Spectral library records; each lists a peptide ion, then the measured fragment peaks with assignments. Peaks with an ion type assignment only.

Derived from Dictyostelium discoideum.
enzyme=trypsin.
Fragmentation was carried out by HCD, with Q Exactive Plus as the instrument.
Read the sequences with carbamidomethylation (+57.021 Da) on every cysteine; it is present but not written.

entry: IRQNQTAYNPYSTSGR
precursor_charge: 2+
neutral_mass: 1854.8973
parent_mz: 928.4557
mz: [136.0758, 158.0927, 175.1192, 215.1134, 232.1399, 253.1663, 270.1918, 302.1454, 319.1723, 330.1437, 348.1559, 381.2284, 420.2204, 484.2979, 495.2698, 507.2523, 512.2948, 640.3547, 749.3645, 750.3474, 767.3687, 795.4155, 812.4390, 863.4045, 881.4122, 919.4473, 919.9523, 947.5002, 975.5057, 1044.4789, 1061.5552, 1089.5403, 1115.5105, 1216.5513, 1441.6338, 1458.6677, 1586.7063]
intensity: [65, 50, 57, 11, 23, 100, 36, 20, 24, 10, 10, 7, 10, 6, 9, 36, 10, 7, 6, 23, 70, 7, 29, 12, 32, 45, 66, 22, 24, 33, 25, 83, 36, 30, 7, 11, 19]
assignment: ["immonium Y", "y1-NH3", "y1", "y2-NH3", "y2", "b2-NH3", "b2", "y3-NH3", "y3", "PYS-H2O internal", "PYS internal", "b3-NH3", "y4", "a4", "b4-NH3", "y5", "b4", "b5", "y7-H2O", "y7-NH3", "y7", "b7-NH3", "b7", "y8-H2O", "y8", "parent-H2O²⁺", "parent-NH3²⁺", "a8", "b8", "y9", "a9", "b9", "y10", "y11", "y13-NH3", "y13", "y14"]
Est. probability: 99%

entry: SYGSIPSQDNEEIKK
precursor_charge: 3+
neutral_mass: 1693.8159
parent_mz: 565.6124
mz: [129.1026, 130.0862, 136.0759, 147.1129, 157.0967, 185.0920, 223.1078, 242.1861, 244.0926, 251.1027, 275.2084, 290.1136, 308.1246, 373.1373, 377.1476, 388.2926, 395.1551, 428.1791, 490.2323, 559.6063, 585.2985, 594.2992, 650.8408, 694.3589, 713.8694, 722.8679, 760.4273, 804.4048, 875.4470, 986.4806, 1003.5085, 1090.5363, 1187.5950]
intensity: [14, 3, 21, 6, 2, 3, 100, 2, 2, 22, 4, 2, 4, 1, 3, 2, 2, 2, 2, 3, 2, 39, 5, 3, 1, 65, 2, 2, 4, 1, 2, 5, 11]
assignment: ["y1-H2O", "y1-NH3", "immonium Y", "y1", "PS-CO internal", "PS internal", "a2", "IK internal", "QD internal", "b2", "y2", "b3-H2O", "b3", "NEE internal", "b4-H2O", "y3", "b4", "PSQD internal", "b5-H2O", "parent-H2O³⁺", "y10-H2O²⁺", "y10²⁺", "y11²⁺", "y12²⁺", "y13-H2O²⁺", "y13²⁺", "y6", "y14²⁺", "y7", "y8-NH3", "y8", "y9", "y10"]
Est. probability: 99%

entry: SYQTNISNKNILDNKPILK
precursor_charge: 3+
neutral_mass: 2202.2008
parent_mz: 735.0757
mz: [129.1026, 130.0858, 136.0758, 147.1129, 183.1145, 183.1497, 200.1387, 201.1245, 211.1454, 212.1021, 216.0970, 223.1078, 228.1340, 230.1137, 242.1859, 243.1448, 251.1027, 260.1970, 292.1281, 356.7398, 379.1591, 444.2197, 470.3338, 480.2110, 651.7094, 712.4698, 729.4014, 748.9404, 805.4893, 827.4981, 913.0339, 940.5821, 968.0521, 968.5443, 977.0618, 1053.6619, 1054.6719, 1150.5488, 1167.7102]
intensity: [30, 9, 30, 18, 2, 13, 4, 3, 13, 4, 9, 100, 11, 4, 3, 4, 11, 18, 2, 3, 3, 3, 31, 3, 2, 10, 3, 8, 7, 12, 13, 14, 3, 7, 7, 2, 2, 4, 4]
assignment: ["y1-H2O", "y1-NH3", "immonium Y", "y1", "IS-H2O internal", "PI-CO internal", "NI-CO internal", "IS internal", "PI internal", "QT-H2O internal", "TN internal", "a2", "NI internal", "QT internal", "y2-H2O", "NK internal", "b2", "y2", "YQ internal", "y6²⁺", "b3", "SNKN internal", "y4", "b4", "y17³⁺", "y6", "parent-NH3³⁺", "y13²⁺", "y14²⁺", "y7", "y16²⁺", "y8", "y17-H2O²⁺", "y17-NH3²⁺", "y17²⁺", "y9", "y9 isotope", "b10", "y10"]
Est. probability: 99%

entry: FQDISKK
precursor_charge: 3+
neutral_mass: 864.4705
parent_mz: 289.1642
mz: [129.1026, 130.0867, 147.1129, 238.1654, 275.2085, 276.1348, 295.6786, 350.7050, 351.1961, 359.7073, 362.2400]
intensity: [95, 76, 100, 11, 8, 9, 9, 26, 62, 6, 41]
assignment: ["y1-H2O", "y1-NH3", "y1", "y4²⁺", "y2", "b2", "y5²⁺", "y6-H2O²⁺", "y6-NH3²⁺", "y6²⁺", "y3"]
Est. probability: 99%